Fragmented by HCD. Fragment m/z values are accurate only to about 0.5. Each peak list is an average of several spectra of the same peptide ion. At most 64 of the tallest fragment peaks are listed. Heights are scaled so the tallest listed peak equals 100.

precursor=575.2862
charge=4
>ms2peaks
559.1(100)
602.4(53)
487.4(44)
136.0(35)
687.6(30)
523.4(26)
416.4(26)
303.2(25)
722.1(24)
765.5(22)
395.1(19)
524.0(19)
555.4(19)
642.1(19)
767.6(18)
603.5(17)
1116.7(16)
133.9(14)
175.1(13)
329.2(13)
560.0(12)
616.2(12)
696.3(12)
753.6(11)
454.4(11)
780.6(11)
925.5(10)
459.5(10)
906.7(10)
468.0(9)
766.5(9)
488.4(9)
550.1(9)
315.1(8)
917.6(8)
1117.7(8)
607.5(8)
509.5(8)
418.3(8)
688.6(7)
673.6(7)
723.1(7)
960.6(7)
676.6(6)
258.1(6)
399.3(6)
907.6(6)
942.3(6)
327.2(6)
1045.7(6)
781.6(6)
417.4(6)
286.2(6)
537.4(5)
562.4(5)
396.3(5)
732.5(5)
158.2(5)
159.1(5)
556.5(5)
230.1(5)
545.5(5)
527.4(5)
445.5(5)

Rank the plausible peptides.
RILATPGAHQAPC(cam)C(cam)YDALGAR
Estimated probability: 0.99
Lower-ranked matches: n/a

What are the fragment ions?
Imm-Y at 136.0; y1-NH3 at 158.2; y1 at 175.1; y3-NH3 at 286.2; y3 at 303.2; y4-NH3 at 399.3; y4 at 416.4; y4+i at 417.4; b4 at 454.4; b9(2+) at 459.5; y5 at 487.4; y5+i at 488.4; b10(2+) at 523.4; b5-H2O at 537.4; b11-H2O(2+) or y15(3+) at 550.1; b5 at 555.4; b5+i at 556.5; b11(2+) at 559.1; y6 at 602.4; y6+i at 603.5; b12(2+) at 607.5; b13(2+) at 687.6; y7 at 765.5; y7+i at 766.5; b14(2+) at 767.6; b8 at 780.6; b8+i at 781.6; b16(2+) at 906.7; b9 at 917.6; y8 at 925.5; b10 at 1045.7; b11 at 1116.7; b11+i at 1117.7

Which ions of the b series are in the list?
b4, b5, b8, b9, b10, b11, b12, b13, b14 and b16.